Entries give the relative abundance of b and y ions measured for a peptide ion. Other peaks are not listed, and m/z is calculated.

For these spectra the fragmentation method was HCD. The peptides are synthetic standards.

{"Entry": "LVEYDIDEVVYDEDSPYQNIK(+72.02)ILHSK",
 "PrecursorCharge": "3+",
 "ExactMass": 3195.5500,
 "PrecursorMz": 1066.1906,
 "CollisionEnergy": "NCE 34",
 "ions": {"1858.9181": [120, "y15"], "1614.8486": [118, "y13"], "1499.8217": [208, "y12"], "1412.7897": [422, "y11"], "1315.7368": [96, "y10"], "1152.6736": [133, "y9"], "1061.0286": [48, "y17++"], "1024.6150": [314, "y8"], "1011.4944": [95, "y16++"], "910.5720": [176, "y7"], "797.4880": [489, "y6"], "750.4145": [95, "y12++"], "706.8984": [87, "y11++"], "620.2926": [194, "b5"], "597.3719": [299, "y5"], "484.2878": [456, "y4"], "371.2037": [482, "y3"], "342.2024": [413, "b3"], "234.1448": [235, "y2"], "213.1598": [999, "b2"], "147.1128": [65, "y1"]}}

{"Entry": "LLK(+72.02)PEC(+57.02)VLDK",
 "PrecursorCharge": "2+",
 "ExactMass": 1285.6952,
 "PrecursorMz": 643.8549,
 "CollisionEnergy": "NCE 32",
 "ions": {"1060.5343": [24, "y8"], "763.3655": [6, "y6"], "653.3868": [22, "b5"], "474.2922": [261, "y4"], "427.2915": [901, "b3"], "375.2238": [174, "y3"], "327.1971": [13, "b5++"], "262.1397": [573, "y2"], "227.1754": [455, "b2"], "147.1128": [999, "y1"]}}

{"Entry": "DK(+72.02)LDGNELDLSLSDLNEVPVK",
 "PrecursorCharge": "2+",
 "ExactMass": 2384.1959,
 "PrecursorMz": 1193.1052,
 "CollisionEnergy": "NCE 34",
 "ions": {"1956.9761": [31, "y18"], "1841.9491": [37, "y17"], "1670.8848": [30, "y15"], "1541.8422": [58, "y14"], "1428.7581": [144, "y13"], "1313.7311": [118, "y12"], "1200.6471": [215, "y11"], "1113.6150": [103, "y10"], "1072.4794": [30, "b9"], "1000.5309": [179, "y9"], "913.4989": [42, "y8"], "844.3683": [121, "b7"], "798.4720": [79, "y7"], "715.3257": [33, "b6"], "685.3879": [70, "y6"], "601.2828": [31, "b5"], "571.3450": [67, "y5"], "544.2613": [98, "b4"], "442.3024": [221, "y4"], "429.2344": [287, "b3"], "343.2340": [999, "y3"], "316.1503": [835, "b2"], "246.1812": [92, "y2"], "147.1128": [301, "y1"]}}

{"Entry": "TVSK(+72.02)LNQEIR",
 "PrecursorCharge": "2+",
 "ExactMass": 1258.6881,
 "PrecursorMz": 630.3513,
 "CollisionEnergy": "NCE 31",
 "ions": {"1158.6477": [7, "y9"], "1085.5837": [1, "b9"], "1059.5793": [999, "y8"], "972.5472": [149, "y7"], "843.4570": [1, "b7"], "772.4312": [594, "y6"], "715.3985": [4, "b6"], "659.3471": [557, "y5"], "601.3555": [26, "b5"], "579.8275": [6, "y9++"], "545.3042": [77, "y4"], "530.2933": [95, "y8++"], "488.2715": [22, "b4"], "486.7773": [63, "y7++"], "417.2456": [104, "y3"], "386.7192": [4, "y6++"], "358.2029": [5, "b6++"], "288.2030": [161, "y2"], "288.1554": [297, "b3"], "201.1234": [489, "b2"], "175.1190": [264, "y1"]}}